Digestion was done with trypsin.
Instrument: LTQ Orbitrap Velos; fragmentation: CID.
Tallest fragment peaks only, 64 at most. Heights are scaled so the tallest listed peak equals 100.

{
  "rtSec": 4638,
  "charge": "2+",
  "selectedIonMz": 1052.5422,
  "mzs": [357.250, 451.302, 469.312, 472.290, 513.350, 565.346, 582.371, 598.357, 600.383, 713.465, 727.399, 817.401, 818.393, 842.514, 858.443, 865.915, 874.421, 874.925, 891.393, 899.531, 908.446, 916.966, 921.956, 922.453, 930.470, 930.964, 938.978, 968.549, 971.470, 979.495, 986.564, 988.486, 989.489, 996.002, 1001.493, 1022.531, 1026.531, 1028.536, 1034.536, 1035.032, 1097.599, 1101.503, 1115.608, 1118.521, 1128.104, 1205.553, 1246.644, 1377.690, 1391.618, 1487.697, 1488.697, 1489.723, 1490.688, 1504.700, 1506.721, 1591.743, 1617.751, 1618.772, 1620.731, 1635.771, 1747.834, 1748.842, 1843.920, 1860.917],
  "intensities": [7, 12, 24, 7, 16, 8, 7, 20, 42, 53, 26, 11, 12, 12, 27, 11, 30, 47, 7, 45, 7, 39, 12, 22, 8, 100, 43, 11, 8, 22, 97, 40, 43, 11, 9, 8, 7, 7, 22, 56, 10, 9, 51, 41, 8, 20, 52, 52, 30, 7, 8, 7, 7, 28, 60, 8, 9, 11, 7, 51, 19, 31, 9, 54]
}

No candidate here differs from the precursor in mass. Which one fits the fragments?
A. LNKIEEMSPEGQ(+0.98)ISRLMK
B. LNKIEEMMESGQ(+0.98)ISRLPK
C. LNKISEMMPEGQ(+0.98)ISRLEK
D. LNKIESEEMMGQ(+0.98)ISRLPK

Which one? B, LNKIEEMMESGQ(+0.98)ISRLPK. Matches (b and y ions) = 14 for A, 32 for B, 9 for C and 24 for D.

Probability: 0.98
What each peak is: y3 = 357.250, y4 = 513.350, y5 = 600.383, y6 = 713.465, y7 = 842.514, y8 = 899.531, y9 = 986.564, y10 = 1115.608, y11 = 1246.644, y12 = 1377.690, y13 = 1506.721, y14 = 1635.771, y14++ = 818.393, y15 = 1748.842, y15++ = 874.925, y16++ = 938.978, y17++ = 996.002, b4 = 469.312, b5 = 598.357, b6 = 727.399, b7 = 858.443, b8 = 989.489, b9 = 1118.521, b10 = 1205.553, b12 = 1391.618, b13 = 1504.700, b14 = 1591.743, b15 = 1747.834, b15++ = 874.421, b16 = 1860.917, b16++ = 930.964, b17++ = 979.495, y5-H2O = 582.371, y9-H2O = 968.549, y10-H2O = 1097.599, y14-H2O = 1617.751, y16-NH3++ = 930.470, b4-H2O = 451.302, b8-H2O = 971.470, b9-NH3 = 1101.503, b15-NH3++ = 865.915, b16-H2O++ = 921.956, b16-NH3++ = 922.453